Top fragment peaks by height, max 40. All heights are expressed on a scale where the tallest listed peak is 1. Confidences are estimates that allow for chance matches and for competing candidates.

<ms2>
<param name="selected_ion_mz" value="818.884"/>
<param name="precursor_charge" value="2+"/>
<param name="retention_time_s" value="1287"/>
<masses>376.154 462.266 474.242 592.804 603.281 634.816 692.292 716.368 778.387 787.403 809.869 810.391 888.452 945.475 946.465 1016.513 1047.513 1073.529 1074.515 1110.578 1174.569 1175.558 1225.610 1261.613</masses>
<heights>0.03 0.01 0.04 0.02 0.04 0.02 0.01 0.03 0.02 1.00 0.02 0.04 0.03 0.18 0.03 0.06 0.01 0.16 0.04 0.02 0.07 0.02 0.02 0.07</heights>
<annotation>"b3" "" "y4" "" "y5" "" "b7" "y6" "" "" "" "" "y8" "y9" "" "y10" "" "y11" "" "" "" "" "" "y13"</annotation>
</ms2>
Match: LDM(+15.99)STGAGATLEGNQR
Confidence: confident, 99%
Chemical formula: C64H109N21O27S; Share of listed intensity explained: 33%; Backbone bonds with an ion: 8 of 15; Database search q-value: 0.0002; Source protein: Hexamethylene bisacetamide inducible, isoform B (Hexim, Q8INF6); Position in protein: 76-91; Species: Drosophila melanogaster; Precursor neutral mass: 1635.753 Da; Order not shown by the fragments: L1-M3, S4-T5, A9-T10, G13-R16

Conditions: In terms of species, the sample is from Drosophila melanogaster. Recorded for this sample: strain: S2 cells; material: nuclear extract; extract: immunoprecipitation eluate. Cleavage enzyme: trypsin. MS instrument: Orbitrap Fusion Lumos.